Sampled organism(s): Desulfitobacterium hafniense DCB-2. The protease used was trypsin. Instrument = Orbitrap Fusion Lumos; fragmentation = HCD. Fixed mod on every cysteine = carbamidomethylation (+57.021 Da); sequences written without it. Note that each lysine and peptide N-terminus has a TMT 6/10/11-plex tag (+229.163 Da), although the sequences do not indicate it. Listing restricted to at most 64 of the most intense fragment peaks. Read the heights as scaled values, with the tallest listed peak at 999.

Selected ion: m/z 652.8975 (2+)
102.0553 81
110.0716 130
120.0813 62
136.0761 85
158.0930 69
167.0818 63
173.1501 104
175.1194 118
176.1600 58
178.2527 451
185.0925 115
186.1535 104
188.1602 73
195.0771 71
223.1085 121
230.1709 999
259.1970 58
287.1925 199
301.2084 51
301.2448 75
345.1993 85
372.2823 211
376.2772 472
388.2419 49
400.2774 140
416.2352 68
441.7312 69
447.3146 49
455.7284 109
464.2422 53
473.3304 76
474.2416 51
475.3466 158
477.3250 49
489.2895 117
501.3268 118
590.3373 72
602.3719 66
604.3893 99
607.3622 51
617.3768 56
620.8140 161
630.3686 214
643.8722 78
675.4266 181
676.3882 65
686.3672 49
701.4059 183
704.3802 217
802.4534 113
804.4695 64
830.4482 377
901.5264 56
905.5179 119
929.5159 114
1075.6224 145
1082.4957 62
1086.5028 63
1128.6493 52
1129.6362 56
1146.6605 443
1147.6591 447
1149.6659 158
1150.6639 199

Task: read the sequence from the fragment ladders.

The precursor m/z of 652.8975 at charge 2+ translates to a neutral mass of 1303.780 Da.

The y ions, taken from the C-terminus, build up from water plus a proton (19.018):
y1 376.2772: +357.2594 = K(+229.16)
y2 475.3466: +99.0694 = V
y3 604.3893: +129.0427 = E
y4 675.4266: +71.0373 = A
y5 804.4695: +129.0429 = E
y6 905.5179: +101.0484 = T
From the end of the y ladder to the whole peptide (MH+): 399.27 = a gap that fits A + V, or G + L/I, after taking off the terminal +229.16 (order open)

We read the b series from the N-terminus, starting from a proton (1.007):
b1 287.1925: +286.1852 = G with the terminal +229.16
b2 400.2774: +113.0849 = L/I
b3 501.3268: +101.0494 = T
b4 630.3686: +129.0418 = E
b5 701.4059: +71.0373 = A
b6 830.4482: +129.0423 = E
b7 929.5159: +99.0677 = V
Last b -> MH+ - H2O (whole peptide): 357.26 = K(+229.16)

The matching peptide is GLTEAEVK; 1303.775 Da is its calculated mass. The ladders do not distinguish L from I.

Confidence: 99%
Peak annotations:
imm E: 102.06
whole tag: 230.17
a1: 259.20
b1: 287.19
a2: 372.28
y1: 376.28
b2: 400.28
a3: 473.33
y2: 475.35
b3: 501.33
a4: 602.37
y3: 604.39
b4: 630.37
y4: 675.43
b5: 701.41
a6: 802.45
y5: 804.47
b6: 830.45
a7: 901.53
y6: 905.52
b7: 929.52